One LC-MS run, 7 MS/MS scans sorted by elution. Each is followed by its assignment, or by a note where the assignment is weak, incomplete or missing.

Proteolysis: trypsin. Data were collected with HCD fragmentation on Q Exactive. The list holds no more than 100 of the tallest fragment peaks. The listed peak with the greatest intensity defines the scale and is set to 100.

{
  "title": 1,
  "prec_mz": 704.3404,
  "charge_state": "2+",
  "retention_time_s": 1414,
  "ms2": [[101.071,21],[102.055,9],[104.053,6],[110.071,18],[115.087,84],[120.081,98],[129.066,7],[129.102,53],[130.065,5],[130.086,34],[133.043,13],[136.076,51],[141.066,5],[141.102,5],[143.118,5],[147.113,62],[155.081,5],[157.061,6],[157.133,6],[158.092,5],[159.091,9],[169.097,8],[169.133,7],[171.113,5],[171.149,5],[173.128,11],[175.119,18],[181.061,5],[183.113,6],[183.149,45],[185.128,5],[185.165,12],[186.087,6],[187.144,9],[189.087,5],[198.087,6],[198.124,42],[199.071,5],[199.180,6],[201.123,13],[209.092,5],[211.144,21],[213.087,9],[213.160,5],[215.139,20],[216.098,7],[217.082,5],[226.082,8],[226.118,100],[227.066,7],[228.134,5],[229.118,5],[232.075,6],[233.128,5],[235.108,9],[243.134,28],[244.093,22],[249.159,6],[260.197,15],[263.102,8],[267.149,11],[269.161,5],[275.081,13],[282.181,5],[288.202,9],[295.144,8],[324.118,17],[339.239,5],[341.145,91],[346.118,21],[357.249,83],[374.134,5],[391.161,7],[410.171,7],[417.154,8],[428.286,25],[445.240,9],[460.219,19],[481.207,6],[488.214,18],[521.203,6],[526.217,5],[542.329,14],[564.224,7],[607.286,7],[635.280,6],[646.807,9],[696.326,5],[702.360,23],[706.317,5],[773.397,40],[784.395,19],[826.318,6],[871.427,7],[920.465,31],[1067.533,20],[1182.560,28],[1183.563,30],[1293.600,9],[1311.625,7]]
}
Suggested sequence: PQDFFAC[Carbamidomethyl]NAPIK - 99%
Marked peaks: 226.118: b2, 120.081: F immonium, 341.145: b3, 357.249: y3, 147.113: y1, 129.102: y1-H2O, 183.149: int(PI-CO), 198.124: a2, 773.397: y7, 130.086: y1-NH3, 920.465: y8, 1183.563: y10 M+1, 1182.560: y10, 428.286: y4, 702.360: y6, 244.093: int(QD), 101.071: Q immonium, 211.144: int(PI), 346.118: int(AC[Carbamidomethyl]N), 1067.533: y9, 460.219: a4, 488.214: b4, 324.118: b3-NH3, 260.197: y2, 542.329: y5, 133.043: C(cam) immonium, 275.081: int(C[Carbamidomethyl]N), 267.149: int(FF-CO), 235.108: int(DF-CO), 646.807: y11-H2O²⁺, 1293.600: y11-NH3, 169.097: int(AP), 295.144: int(FF), 417.154: int(AC[Carbamidomethyl]NA), 263.102: int(DF), 410.171: int(DFF), 216.098: int(QD-CO), 391.161: int(QDF), 607.286: a5, 186.087: int(NA), 232.075: int(AC[Carbamidomethyl]), 635.280: b5, 481.207: int(DFFA), 141.102: int(AP-CO), 209.092: b2-NH3, 158.092: int(NA-CO), 706.317: b6, 339.239: y3-H2O, 282.181: int(API)

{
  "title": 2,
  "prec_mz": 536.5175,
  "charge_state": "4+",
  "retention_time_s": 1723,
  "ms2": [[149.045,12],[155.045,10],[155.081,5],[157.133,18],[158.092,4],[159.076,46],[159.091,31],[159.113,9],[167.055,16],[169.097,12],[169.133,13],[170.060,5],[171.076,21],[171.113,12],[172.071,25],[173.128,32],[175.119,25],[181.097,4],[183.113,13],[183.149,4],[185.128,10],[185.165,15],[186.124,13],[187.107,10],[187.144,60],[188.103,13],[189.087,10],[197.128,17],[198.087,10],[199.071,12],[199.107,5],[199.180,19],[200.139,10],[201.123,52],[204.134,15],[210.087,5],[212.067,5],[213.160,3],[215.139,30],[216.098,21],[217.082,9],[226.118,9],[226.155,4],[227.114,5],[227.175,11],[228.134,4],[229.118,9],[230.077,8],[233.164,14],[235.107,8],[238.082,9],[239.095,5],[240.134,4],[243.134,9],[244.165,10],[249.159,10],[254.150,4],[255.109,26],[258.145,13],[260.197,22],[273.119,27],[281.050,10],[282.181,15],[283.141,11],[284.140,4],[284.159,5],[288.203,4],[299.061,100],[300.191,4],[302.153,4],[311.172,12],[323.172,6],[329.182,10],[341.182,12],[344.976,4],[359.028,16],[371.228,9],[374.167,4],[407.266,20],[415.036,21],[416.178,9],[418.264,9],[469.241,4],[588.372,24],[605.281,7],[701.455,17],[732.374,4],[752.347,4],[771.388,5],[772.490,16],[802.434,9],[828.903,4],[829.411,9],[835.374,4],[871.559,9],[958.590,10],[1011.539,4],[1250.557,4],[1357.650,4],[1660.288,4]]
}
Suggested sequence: TGNTLN[Deamidated]GKDTEWRFDFIK - 75%
Marked peaks: 159.076: b2, 159.091: W immonium, 273.119: b3, 255.109: b3-H2O, 260.197: y2, 407.266: y3, 204.134: y3²⁺, 771.388: y12²⁺, 1011.539: y7, 828.903: y13²⁺, 469.241: b5-H2O, 374.167: b4

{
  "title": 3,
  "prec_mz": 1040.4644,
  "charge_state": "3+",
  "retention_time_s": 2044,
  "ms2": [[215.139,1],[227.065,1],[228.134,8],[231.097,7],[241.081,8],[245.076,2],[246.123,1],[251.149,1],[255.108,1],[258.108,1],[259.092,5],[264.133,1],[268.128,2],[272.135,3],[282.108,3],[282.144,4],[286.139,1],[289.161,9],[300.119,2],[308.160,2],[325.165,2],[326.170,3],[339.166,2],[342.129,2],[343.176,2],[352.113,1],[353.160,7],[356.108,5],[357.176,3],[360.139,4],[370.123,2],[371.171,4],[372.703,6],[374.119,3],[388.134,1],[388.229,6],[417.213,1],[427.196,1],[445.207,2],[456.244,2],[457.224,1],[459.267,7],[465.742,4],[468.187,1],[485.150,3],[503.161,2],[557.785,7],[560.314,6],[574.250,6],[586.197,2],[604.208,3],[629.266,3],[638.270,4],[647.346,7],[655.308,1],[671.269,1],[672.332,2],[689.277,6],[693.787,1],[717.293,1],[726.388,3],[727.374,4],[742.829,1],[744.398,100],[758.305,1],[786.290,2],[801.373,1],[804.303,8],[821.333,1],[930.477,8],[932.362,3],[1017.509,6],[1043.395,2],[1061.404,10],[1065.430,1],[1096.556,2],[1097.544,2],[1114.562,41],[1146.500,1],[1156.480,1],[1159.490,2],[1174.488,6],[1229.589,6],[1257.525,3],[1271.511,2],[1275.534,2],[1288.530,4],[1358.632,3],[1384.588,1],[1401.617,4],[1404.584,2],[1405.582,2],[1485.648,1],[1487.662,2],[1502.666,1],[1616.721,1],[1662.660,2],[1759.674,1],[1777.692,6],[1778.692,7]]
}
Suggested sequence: LNPPSYEDDQELTEEEDPSWPSTAVNR at M+1 - 99%
Marked peaks: 744.398: y7, 1114.562: y10, 289.161: y2, 241.081: int(EE-H2O), 228.134: b2, 930.477: y8, 459.267: y4, 557.785: y10²⁺, 647.346: y6, 231.097: int(TE), 353.160: int(PSW-H2O), 388.229: y3, 1017.509: y9, 689.277: int(PPSYED), 1229.589: y11, 372.703: y7²⁺, 574.250: int(PPSYE), 560.314: y5, 259.092: int(EE), 356.108: int(EED-H2O), 1288.530: b11, 360.139: int(TEE), 465.742: y8²⁺, 727.374: y7-NH3, 282.144: int(PPS), 1401.617: b12, 371.171: int(PSW), 374.119: int(EED), 272.135: y2-NH3, 1358.632: y12, 357.176: int(PSTA), 282.108: int(DPS-H2O), 726.388: y7-H2O, 370.123: int(EEE-H2O), 445.207: int(PPSY), 300.119: int(DPS), 1097.544: y10-NH3, 245.076: int(ED), 456.244: int(PSTAV), 268.128: int(PST-H2O), 1096.556: y10-H2O, 672.332: b6, 1159.490: b10, 1487.662: y13, 308.160: b3-NH3, 503.161: int(EEED), 1271.511: b11-NH3, 342.129: int(EDP), 655.308: b6-NH3, 1502.666: b13, 801.373: b7, 286.139: int(PST), 227.065: int(ED-H2O), 1616.721: y14, 264.133: int(PPS-H2O), 457.224: y8-NH3²⁺, 1384.588: b12-NH3, 1485.648: b13-NH3, 388.134: int(EEE), 215.139: int(LT), 258.108: int(QE)

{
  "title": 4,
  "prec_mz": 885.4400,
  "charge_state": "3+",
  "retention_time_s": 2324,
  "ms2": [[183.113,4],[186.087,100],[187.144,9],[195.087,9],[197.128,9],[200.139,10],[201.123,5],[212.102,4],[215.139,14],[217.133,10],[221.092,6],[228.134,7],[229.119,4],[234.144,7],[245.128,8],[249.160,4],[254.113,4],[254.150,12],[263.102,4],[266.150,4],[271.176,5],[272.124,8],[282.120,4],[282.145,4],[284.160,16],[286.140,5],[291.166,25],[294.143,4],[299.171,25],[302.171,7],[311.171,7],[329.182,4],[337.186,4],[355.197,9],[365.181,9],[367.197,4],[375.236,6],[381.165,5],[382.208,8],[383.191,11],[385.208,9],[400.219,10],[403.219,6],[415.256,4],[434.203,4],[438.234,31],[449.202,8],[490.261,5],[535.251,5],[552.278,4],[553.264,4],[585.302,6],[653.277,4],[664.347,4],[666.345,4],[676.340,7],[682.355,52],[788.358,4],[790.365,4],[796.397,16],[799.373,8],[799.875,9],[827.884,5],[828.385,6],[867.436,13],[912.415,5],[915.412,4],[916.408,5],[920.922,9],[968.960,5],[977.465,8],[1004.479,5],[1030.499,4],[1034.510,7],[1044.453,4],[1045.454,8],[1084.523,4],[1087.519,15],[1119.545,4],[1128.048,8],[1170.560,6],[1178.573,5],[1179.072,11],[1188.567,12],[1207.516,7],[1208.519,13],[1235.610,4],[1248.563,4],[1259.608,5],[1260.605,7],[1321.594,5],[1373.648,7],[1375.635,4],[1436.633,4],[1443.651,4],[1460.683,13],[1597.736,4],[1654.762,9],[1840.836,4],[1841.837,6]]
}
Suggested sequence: QLGIHVATPVFDGANENDVWDTVR at M+1 - 50%; alternatively QLGIHVATPVFDGAN[Deamidated]ENDVWDTVR - 5%
Marked peaks, assuming the first: 299.171: b3, 676.340: y5, 375.236: y3, 271.176: a3, 490.261: y4, 1004.479: y8, 282.145: b3-NH3, 1375.635: y12

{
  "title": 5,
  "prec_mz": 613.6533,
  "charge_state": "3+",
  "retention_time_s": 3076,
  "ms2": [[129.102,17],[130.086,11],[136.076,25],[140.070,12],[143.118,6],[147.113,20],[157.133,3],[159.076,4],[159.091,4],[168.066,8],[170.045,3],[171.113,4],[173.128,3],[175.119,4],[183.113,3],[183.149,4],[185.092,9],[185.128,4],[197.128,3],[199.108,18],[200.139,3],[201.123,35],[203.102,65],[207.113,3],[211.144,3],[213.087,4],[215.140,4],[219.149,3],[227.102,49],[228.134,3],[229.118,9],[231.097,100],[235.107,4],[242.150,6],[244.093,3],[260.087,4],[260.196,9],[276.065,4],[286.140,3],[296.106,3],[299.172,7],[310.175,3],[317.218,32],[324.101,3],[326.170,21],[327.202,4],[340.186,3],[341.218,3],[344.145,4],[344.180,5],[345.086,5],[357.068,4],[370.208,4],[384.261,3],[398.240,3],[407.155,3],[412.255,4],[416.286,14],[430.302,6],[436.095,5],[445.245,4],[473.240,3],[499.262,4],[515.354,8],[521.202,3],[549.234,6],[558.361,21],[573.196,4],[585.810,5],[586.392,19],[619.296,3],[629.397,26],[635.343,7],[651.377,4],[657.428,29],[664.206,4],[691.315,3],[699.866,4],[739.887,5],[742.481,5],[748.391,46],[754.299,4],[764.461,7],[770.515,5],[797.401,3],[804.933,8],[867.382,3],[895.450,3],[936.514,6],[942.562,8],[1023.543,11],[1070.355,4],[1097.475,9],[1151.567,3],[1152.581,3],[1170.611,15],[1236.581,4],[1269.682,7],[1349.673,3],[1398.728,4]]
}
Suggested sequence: TEIPEVFSGDIAGAIGLK and a sodium ion in place of a proton (+21.982 Da), position not fixed by the fragments - 90%
Marked peaks: 231.097: b2, 203.102: a2, 227.102: int(PE), 748.391: y15²⁺, 201.123: int(EV-CO), 317.218: y3, 629.397: y7, 326.170: b3-H2O, 558.361: y6, 147.113: y1, 199.108: int(PE-CO), 129.102: y1-H2O, 1170.611: y12, 1023.543: y11, 130.086: y1-NH3, 1097.475: b10, 229.118: int(EV), 260.196: y2, 804.933: y16²⁺, 1269.682: y13, 635.343: y13²⁺, 299.172: int(GAIG), 242.150: int(IAG), 143.118: int(IG-CO), 936.514: y10, 430.302: y4, 585.810: y12²⁺, 344.180: b3, 742.481: y8, 699.866: y14²⁺, 499.262: y15³⁺, 213.087: b2-H2O, 183.149: int(IP-CO), 171.113: int(IG), 185.128: int(IA), 1398.728: y14, 235.107: int(FS), 211.144: int(IP), 157.133: int(IA-CO), 473.240: int(PEVF), 340.186: int(EIP), 207.113: int(FS-CO)

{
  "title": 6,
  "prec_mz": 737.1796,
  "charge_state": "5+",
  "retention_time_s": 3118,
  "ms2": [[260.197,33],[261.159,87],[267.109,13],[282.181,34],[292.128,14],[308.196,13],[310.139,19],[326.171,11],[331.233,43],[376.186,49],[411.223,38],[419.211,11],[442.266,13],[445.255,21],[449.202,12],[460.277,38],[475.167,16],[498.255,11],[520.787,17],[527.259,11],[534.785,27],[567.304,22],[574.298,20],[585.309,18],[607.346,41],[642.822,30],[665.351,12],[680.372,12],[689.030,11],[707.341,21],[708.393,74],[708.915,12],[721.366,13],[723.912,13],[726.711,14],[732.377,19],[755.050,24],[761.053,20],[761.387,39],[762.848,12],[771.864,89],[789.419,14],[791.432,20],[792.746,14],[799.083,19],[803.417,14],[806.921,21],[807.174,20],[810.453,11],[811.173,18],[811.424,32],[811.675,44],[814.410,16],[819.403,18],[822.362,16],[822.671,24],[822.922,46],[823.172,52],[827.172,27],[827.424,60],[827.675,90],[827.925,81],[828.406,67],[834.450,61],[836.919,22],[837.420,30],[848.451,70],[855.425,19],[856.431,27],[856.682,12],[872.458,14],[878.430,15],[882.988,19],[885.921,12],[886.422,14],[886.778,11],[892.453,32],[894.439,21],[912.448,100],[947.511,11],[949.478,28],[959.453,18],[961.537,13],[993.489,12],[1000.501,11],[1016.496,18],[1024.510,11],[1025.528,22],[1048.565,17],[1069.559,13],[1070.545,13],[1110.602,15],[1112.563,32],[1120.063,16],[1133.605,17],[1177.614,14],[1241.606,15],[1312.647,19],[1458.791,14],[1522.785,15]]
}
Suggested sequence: FLDPPLHEFLPHTDEEIKPLAESLGM[Oxidation]TFEALK at M+1 - 99%
Marked peaks: 912.448: y8, 261.159: b2, 708.393: y6, 848.451: y8-CH4SO, 376.186: b3, 331.233: y3, 607.346: y5, 460.277: y4, 411.223: int(PLAE), 282.181: int(PLA), 260.197: y2, 1112.563: y10, 837.420: y7-H2O, 949.478: b8, 856.431: y7 M+1, 1025.528: y9, 894.439: y8-H2O, 445.255: int(PPLH), 574.298: int(PPLHE), 791.432: y7-CH4SO, 855.425: y7, 310.139: int(DPP), 1312.647: y12, 959.453: b16²⁺, 1048.565: y10-CH4SO, 1120.063: b19-NH3²⁺, 475.167: int(TDEE), 1241.606: y11, 1522.785: y14, 886.422: b15-H2O²⁺ M+1, 1177.614: y11-CH4SO, 1458.791: y14-CH4SO, 961.537: y9-CH4SO, 308.196: int(PPL), 721.366: int(PPLHEF), 442.266: y4-H2O, 449.202: int(TFEA), 885.921: b15-H2O²⁺, 326.171: int(LDP), 498.255: int(PLAES), 527.259: int(LHEF), 419.211: y7-H2O²⁺

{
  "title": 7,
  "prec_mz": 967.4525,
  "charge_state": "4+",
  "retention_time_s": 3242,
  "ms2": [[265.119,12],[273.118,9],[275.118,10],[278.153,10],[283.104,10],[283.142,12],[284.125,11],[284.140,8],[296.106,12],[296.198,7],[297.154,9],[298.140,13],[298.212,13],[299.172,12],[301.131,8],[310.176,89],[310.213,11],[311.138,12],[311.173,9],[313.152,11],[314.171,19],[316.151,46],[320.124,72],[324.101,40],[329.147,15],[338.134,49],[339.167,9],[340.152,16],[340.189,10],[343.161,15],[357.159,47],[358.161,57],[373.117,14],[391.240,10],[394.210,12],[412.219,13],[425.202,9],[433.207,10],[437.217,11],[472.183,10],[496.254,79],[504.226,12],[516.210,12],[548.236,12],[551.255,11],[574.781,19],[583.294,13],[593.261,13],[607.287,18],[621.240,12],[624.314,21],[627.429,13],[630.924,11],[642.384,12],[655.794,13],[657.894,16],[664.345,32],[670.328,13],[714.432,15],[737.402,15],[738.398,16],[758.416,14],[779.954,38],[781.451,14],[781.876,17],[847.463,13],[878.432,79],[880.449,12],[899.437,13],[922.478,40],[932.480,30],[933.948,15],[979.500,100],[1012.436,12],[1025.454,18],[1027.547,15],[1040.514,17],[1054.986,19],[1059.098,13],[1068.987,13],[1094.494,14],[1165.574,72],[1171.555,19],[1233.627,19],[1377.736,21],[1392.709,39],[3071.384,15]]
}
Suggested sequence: SYSIDPC[Carbamidomethyl]VFKDDDGKIYC[Carbamidomethyl]YFGGIWGGQLQWYK at M+1 - 90%
Marked peaks: 979.500: y8, 310.176: y2, 496.254: y3, 320.124: b3-H2O, 1165.574: y9, 338.134: b3, 357.159: int(PC[Carbamidomethyl]V), 316.151: int(SID), 922.478: y7, 1392.709: y12, 624.314: y4, 574.781: y9-NH3²⁺, 607.287: y4-NH3, 737.402: y5, 373.117: int(DPC[Carbamidomethyl]), 583.294: y9²⁺, 298.140: int(SID-H2O), 504.226: int(PC[Carbamidomethyl]VF), 548.236: b5-H2O, 299.172: int(GQL), 433.207: b4-H2O, 472.183: int(DPC[Carbamidomethyl]V), 301.131: int(WGG)